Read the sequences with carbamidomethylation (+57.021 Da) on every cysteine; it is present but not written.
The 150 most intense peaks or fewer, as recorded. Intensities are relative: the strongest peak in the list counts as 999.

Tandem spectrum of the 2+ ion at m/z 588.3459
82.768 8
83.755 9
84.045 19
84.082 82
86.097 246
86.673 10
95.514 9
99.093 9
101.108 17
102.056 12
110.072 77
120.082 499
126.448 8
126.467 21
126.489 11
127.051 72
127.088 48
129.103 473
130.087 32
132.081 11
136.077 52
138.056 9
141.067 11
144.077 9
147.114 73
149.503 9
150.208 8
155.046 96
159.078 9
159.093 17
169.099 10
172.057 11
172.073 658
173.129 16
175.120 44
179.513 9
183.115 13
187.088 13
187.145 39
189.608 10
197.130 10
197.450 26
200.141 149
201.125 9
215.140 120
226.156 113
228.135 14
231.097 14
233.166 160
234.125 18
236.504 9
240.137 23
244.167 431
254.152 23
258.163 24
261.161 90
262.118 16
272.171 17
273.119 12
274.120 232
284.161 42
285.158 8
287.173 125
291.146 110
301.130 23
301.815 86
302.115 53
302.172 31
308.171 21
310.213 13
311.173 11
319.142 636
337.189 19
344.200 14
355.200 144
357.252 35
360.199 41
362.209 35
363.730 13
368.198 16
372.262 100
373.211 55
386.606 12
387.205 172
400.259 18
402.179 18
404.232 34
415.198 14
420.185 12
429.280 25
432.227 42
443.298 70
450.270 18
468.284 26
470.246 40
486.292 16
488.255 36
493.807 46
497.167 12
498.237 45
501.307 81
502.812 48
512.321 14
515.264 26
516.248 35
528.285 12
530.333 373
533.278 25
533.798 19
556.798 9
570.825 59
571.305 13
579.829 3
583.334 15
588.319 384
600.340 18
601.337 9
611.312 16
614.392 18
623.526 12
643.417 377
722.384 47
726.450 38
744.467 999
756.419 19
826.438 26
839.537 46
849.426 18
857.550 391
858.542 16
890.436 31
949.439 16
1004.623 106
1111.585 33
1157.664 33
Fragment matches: 147.114 -> y1 | 244.167 -> y2 | 372.262 -> y3 | 443.298 -> y4 | 530.333 -> y5 | 643.417 -> y6 | 744.467 -> y7 | 857.550 -> y8 | 429.280 -> y8^2+ | 1004.623 -> y9 | 502.812 -> y9^2+ | 172.073 -> b2 | 319.142 -> b3 | 432.227 -> b4 | 533.278 -> b5 | 129.103 -> y1-H2O | 130.087 -> y1-NH3 | 226.156 -> y2-H2O | 512.321 -> y5-H2O | 726.450 -> y7-H2O | 363.730 -> y7-H2O^2+ | 839.537 -> y8-H2O | 493.807 -> y9-H2O^2+ | 155.046 -> b2-NH3 | 301.130 -> b3-H2O | 302.115 -> b3-NH3 | 415.198 -> b4-NH3 | 515.264 -> b5-H2O | 516.248 -> b5-NH3 | 144.077 -> a2 | 291.146 -> a3 | 404.232 -> a4 | 579.829 -> precursor-NH3^2+ | 141.067 -> internal SA-H2O | 159.078 -> internal SA | 173.129 -> internal LS-CO | 183.115 -> internal LS-H2O | 187.145 -> internal LT-CO | 197.130 -> internal LT-H2O | 200.141 -> internal AK | 201.125 -> internal LS | 215.140 -> internal LT | 233.166 -> internal FL-CO | 234.125 -> internal NF-CO | 261.161 -> internal FL | 262.118 -> internal NF | 284.161 -> internal TLS-H2O | 287.173 -> internal SAK | 302.172 -> internal TLS | 344.200 -> internal FLT-H2O | 362.209 -> internal FLT | 373.211 -> internal TLSA | 400.259 -> internal LSAK | 84.082 -> imm(K-NH3) | 86.097 -> imm(L/I) | 101.108 -> imm(K) | 120.082 -> imm(F)
Putative peptide: GNFLTLSAKPK
Probability correct: 99%
Modified residues: none
Formula: C54H90N14O15
Precursor mass error: +5.3 ppm
Matched intensity: 74%
Cleavages seen: 9 of 10
Taxon: Sordaria macrospora
Order not shown by the fragments: G1-N2

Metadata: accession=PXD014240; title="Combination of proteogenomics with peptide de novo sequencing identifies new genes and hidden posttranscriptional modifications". Source species: Sordaria macrospora. Sample conditions: strain: R19027 (wild type); genotype: wild type; genome: PRJNA391581; material: mycelium; time: 7 days; medium: BMM liquid medium; method: trypsin digestion, pH 8. enzyme=trypsin.